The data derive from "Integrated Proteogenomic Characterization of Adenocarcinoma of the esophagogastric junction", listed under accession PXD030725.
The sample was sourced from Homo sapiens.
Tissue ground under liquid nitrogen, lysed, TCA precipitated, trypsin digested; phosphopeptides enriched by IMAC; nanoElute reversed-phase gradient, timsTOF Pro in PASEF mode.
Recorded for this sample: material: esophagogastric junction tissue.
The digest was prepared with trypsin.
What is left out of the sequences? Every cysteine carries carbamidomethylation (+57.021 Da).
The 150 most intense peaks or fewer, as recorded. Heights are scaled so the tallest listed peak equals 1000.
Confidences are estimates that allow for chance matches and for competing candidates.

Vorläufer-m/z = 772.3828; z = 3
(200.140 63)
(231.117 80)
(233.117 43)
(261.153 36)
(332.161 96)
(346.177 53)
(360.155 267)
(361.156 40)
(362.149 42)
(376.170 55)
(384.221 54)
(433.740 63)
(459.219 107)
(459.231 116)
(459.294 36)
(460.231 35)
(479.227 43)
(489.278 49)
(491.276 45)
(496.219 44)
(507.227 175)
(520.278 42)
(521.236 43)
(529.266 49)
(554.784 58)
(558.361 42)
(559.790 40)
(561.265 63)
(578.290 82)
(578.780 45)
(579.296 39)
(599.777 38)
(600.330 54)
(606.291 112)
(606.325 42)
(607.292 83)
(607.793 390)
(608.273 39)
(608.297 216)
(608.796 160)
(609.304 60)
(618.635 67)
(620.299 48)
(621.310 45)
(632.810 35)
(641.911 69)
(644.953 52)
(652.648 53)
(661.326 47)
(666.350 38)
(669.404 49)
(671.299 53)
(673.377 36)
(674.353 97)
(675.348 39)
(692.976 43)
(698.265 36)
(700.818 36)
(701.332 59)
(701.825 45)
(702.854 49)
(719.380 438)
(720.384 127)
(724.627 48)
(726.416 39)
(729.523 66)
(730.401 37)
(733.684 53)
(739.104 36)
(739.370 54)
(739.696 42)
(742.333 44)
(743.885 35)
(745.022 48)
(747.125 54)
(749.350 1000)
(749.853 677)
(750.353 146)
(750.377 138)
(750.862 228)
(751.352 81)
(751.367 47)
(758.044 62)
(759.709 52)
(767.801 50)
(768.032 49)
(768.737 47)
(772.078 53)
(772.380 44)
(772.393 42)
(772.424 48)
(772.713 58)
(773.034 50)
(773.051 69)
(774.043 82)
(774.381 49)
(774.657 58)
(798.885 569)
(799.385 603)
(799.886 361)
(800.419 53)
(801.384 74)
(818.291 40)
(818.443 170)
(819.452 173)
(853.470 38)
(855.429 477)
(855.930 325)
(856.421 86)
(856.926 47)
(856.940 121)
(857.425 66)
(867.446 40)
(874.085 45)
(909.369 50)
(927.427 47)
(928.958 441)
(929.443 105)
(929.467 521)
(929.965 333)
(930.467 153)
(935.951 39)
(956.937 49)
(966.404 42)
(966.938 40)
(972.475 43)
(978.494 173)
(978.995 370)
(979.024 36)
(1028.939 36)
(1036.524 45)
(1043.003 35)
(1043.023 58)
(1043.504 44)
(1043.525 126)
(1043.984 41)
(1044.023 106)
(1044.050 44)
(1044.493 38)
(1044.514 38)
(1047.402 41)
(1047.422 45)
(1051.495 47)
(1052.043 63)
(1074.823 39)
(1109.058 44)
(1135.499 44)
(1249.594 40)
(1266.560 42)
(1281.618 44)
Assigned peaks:
607.793 y9(2+)
700.818 y11(2+)
749.350 y12(2+)
798.885 y13(2+)
855.429 y14(2+)
928.958 y15(2+)
978.494 y16(2+)
1043.023 y17(2+)
231.117 b2
360.155 b3
459.231 b4
606.291 b5
719.380 b6
818.443 b7
800.419 b7-18
332.161 a3
772.380 prec(3+)
459.294 internal VFLV
507.227 internal MEVF
361.156 b3 13C
460.231 b4 13C
607.292 b5 13C
608.297 y9(2+) 13C
608.796 y9(2+) 13C2
720.384 b6 13C
749.853 y12(2+) 13C
750.353 y12(2+) 13C2
772.713 prec(3+) 13C
773.051 prec(3+) 13C2
799.385 y13(2+) 13C
799.886 y13(2+) 13C2
819.452 b7 13C
855.930 y14(2+) 13C
929.467 y15(2+) 13C
929.965 y15(2+) 13C2
930.467 y15(2+) 13C3
978.995 y16(2+) 13C
1043.525 y17(2+) 13C
1044.023 y17(2+) 13C2
Best match: VMEVFLVPADPHCRPTQYR, probability 0.90
Monoisotopic mass: 2314.1351 Da
Precursor error: -3.7 ppm
Share of listed intensity explained: 62%
Backbone bonds with an ion: 8 of 18
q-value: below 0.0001
Organism: Homo sapiens
Neutral mass: 2314.127 Da